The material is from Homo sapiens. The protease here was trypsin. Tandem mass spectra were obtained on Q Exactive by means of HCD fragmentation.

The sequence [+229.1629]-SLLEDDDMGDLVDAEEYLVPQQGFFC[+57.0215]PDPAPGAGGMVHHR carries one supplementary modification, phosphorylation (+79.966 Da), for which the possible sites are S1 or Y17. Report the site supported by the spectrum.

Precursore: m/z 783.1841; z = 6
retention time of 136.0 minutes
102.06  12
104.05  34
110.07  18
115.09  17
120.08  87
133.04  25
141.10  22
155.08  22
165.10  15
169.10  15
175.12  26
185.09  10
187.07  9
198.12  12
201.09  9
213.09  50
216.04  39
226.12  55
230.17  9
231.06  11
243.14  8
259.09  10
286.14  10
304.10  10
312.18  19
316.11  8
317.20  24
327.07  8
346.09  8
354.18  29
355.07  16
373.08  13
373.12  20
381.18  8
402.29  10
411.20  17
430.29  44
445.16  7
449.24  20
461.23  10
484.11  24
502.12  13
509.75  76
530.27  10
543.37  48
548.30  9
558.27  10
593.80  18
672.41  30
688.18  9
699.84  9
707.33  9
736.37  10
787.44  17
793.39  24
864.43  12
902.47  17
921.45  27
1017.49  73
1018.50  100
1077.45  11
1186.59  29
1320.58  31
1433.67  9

Take b(2) at 430.29, b(3) at 543.37 and b(7) at 1017.49: this evidence fits Y17 and not S1. Position of the modification: Y17. Written out: [+229.1629]-SLLEDDDMGDLVDAEEY[+79.9663]LVPQQGFFC[+57.0215]PDPAPGAGGMVHHR.

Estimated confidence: 0.99
Fragment ions:
  175.12 y(1)
  312.18 y(2)
  449.24 y(3)
  548.30 y(4)
  736.37 y(6)
  793.39 y(7)
  864.43 y(8)
  921.45 y(9)
  461.23 y(9)²⁺
  1018.50 y(10)
  509.75 y(10)²⁺
  1186.59 y(12)
  593.80 y(12)²⁺
  699.84 y(14)²⁺
  317.20 b(1)
  430.29 b(2)
  543.37 b(3)
  672.41 b(4)
  787.44 b(5)
  902.47 b(6)
  1017.49 b(7)
  1320.58 b(10)
  1433.67 b(11)
  402.29 a(2)
  141.10 int(PA-CO)
  155.08 int(PG)
  169.10 int(PA)
  185.09 int(PD-CO)
  187.07 int(DA)
  198.12 int(PQ-CO)
  201.09 int(AE)
  213.09 int(PD)
  226.12 int(PQ)
  231.06 int(DD)
  259.09 int(EE)
  286.14 int(GDL)
  304.10 int(DMG)
  316.11 int(DAE)
  346.09 int(DDD)
  354.18 int(PQQ)
  355.07 int(EY[+79.9663]-H2O)
  373.08 int(EY[+79.9663])
  373.12 int(C[+57.0215]PD)
  381.18 int(PDPA)
  411.20 int(PQQG)
  445.16 int(DAEE)
  484.11 int(EEY[+79.9663]-H2O)
  502.12 int(EEY[+79.9663])
  558.27 int(PQQGF)
  102.06 immonium E
  104.05 immonium M
  110.07 immonium H
  120.08 immonium F
  133.04 immonium C(cam)
  216.04 immonium Y(ph)
  230.17 cleaved tag